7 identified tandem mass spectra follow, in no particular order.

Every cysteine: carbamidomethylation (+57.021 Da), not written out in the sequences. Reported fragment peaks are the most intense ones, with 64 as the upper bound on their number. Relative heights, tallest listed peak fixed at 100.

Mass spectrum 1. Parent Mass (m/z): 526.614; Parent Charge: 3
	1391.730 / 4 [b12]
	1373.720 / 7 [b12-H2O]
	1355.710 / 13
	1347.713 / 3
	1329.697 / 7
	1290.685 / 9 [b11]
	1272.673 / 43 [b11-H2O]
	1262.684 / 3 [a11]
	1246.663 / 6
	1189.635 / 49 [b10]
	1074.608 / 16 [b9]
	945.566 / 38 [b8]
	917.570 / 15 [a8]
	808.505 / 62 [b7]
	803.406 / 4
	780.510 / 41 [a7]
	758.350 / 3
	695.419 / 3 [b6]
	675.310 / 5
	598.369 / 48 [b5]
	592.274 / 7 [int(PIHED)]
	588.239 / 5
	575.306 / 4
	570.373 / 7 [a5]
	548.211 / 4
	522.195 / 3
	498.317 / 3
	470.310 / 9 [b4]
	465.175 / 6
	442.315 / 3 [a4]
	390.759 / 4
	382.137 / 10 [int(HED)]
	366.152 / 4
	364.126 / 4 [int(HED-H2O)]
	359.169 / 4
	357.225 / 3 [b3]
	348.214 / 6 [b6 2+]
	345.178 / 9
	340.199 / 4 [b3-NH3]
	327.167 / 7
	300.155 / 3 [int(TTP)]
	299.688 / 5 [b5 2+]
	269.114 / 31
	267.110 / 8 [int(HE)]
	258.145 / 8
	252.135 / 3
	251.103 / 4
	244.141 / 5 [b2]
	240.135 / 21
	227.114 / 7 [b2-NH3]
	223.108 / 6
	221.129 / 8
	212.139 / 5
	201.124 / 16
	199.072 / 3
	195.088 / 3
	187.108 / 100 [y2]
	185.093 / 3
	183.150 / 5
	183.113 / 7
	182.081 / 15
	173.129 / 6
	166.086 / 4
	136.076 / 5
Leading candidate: SRILQPIHEDTTPA, confident, 99%
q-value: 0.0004 | Termini: one end was not made by the enzyme

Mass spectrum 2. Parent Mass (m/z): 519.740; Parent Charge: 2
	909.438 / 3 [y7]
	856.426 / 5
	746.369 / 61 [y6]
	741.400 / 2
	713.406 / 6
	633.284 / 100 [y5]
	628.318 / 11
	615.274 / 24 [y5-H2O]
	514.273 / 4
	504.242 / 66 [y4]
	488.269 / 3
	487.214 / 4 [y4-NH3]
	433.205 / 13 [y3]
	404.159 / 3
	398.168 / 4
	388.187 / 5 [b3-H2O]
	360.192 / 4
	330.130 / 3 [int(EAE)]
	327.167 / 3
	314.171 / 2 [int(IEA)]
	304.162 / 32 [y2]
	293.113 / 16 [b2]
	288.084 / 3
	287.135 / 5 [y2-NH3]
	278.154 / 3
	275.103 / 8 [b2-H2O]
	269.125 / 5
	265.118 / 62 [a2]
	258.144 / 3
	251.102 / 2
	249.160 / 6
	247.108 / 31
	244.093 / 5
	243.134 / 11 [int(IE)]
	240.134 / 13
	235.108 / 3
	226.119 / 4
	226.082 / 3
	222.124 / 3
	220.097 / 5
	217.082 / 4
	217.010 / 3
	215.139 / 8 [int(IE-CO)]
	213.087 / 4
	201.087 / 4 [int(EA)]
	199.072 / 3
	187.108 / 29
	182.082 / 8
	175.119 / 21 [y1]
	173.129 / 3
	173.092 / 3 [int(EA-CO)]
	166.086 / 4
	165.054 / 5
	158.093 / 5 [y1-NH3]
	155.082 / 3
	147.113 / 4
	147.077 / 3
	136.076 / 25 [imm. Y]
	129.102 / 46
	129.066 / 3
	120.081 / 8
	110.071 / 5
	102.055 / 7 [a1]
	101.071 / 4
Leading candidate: EYIEAEER, confident, 99%
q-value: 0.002 | Termini: one end was not made by the enzyme

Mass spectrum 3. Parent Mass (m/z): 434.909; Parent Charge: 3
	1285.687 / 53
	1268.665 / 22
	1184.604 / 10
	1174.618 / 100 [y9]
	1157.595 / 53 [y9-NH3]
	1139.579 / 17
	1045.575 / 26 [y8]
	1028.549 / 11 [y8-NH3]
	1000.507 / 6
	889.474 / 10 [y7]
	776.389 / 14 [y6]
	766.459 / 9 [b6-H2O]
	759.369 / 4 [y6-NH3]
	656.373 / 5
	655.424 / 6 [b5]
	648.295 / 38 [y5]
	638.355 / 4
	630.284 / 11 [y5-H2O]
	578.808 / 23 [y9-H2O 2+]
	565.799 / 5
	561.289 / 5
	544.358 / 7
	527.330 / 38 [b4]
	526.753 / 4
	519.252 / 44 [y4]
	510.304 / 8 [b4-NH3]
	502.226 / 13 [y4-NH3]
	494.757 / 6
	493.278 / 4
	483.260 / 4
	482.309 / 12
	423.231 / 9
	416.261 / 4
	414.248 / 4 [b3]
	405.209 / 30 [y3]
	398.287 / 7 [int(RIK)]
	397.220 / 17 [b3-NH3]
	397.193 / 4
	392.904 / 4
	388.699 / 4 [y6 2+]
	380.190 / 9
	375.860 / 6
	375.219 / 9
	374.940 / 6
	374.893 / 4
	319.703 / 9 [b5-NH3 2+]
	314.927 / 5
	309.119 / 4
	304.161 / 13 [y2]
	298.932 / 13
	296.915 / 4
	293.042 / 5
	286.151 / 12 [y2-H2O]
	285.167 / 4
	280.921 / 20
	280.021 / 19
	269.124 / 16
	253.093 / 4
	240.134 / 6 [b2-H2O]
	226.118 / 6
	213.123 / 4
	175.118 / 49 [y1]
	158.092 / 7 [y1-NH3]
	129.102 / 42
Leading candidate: KERIKENTER, confident, 99%
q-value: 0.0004 | Termini: one end was not made by the enzyme

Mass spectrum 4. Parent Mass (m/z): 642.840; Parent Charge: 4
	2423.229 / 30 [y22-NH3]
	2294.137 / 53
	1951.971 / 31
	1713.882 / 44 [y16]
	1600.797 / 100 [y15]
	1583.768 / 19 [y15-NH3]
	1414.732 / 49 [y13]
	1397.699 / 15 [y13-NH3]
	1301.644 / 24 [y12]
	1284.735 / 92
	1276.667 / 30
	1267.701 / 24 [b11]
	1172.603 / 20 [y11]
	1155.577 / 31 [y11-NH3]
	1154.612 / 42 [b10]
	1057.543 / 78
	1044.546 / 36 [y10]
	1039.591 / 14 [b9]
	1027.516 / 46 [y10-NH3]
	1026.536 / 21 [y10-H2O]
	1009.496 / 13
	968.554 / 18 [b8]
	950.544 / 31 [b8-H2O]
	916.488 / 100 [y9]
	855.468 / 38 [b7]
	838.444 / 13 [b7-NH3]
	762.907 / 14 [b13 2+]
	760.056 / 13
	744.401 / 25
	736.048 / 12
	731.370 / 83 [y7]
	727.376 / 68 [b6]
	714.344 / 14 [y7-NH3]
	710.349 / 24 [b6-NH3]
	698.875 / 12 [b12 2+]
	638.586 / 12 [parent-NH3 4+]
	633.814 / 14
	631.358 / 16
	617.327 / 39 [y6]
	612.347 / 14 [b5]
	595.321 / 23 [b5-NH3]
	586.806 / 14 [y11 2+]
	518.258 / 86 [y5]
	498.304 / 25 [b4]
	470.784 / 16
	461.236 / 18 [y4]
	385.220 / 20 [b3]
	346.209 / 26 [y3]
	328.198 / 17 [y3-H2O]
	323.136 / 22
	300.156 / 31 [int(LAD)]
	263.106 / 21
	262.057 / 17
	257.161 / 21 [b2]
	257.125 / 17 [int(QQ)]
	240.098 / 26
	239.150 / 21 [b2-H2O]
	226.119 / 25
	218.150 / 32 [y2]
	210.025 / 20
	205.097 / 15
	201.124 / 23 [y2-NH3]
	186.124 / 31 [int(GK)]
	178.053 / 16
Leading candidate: KQQINDKLADIEQQGKNVGDQAK, confident, 99%
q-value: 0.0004 | Termini: one end was not made by the enzyme

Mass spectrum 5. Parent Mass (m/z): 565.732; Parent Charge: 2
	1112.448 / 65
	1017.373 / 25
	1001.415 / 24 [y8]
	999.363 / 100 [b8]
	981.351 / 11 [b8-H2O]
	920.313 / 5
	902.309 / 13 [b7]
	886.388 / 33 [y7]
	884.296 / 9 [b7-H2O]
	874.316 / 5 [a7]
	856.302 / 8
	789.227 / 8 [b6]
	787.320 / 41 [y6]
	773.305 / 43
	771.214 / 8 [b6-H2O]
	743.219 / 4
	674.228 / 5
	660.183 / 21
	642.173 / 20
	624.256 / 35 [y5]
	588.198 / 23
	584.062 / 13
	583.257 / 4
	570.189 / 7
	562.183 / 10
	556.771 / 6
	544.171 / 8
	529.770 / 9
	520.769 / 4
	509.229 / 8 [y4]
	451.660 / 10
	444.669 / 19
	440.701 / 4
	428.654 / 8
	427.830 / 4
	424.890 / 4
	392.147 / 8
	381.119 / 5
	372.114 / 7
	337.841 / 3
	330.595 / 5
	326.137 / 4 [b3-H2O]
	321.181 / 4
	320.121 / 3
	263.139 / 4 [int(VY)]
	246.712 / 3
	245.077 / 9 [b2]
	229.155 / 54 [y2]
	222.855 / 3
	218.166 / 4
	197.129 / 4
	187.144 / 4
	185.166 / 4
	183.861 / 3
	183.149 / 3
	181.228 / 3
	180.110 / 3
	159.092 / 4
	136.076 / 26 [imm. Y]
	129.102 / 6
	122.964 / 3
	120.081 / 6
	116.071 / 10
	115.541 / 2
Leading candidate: EDVYDELPL with a calcium ion in place of two protons (+37.947 Da); the site is not settled, probable, 90%

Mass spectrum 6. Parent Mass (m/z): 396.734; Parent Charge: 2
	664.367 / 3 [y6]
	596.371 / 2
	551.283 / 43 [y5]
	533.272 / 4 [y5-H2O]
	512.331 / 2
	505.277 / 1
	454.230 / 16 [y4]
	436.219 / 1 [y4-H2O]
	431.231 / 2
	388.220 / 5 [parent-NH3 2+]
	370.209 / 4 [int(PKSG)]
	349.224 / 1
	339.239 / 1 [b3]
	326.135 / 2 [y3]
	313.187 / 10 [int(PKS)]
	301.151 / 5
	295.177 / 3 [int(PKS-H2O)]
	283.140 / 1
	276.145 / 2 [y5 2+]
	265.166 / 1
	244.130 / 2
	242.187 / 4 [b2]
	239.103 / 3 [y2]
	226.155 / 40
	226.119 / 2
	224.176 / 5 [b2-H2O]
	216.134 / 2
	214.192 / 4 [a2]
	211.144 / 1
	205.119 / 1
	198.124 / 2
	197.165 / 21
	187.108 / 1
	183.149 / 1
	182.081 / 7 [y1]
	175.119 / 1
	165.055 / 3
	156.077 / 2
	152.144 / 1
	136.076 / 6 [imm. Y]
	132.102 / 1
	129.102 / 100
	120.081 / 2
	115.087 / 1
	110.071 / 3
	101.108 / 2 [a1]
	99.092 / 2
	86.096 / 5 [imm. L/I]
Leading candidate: KIPKSGY, confident, 99%
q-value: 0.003 | Termini: one end was not made by the enzyme

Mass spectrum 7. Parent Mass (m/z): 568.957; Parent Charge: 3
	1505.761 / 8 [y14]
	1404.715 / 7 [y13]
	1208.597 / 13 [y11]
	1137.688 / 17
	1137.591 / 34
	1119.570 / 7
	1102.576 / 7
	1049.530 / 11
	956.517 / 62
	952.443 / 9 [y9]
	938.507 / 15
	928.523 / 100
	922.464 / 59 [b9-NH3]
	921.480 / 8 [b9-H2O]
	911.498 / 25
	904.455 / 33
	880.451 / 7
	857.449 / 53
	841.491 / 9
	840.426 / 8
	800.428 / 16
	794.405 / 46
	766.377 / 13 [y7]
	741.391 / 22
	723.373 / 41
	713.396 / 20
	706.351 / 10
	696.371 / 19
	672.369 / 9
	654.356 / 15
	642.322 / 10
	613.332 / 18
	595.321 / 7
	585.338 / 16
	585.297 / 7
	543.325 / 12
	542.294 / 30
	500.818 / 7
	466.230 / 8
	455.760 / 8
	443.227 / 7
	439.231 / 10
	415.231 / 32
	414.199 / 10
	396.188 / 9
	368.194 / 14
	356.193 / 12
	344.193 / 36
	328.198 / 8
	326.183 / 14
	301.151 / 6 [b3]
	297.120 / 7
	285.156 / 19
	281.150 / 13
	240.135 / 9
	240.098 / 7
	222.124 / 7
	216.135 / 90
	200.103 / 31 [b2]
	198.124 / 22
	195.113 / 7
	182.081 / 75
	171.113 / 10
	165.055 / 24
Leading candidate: AQTPVKQADGSTKDKM, probable, 85%
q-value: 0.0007 | Termini: one end was not made by the enzyme

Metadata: Derived from Caenorhabditis elegans. The peptides come from proteins digested with chymotrypsin.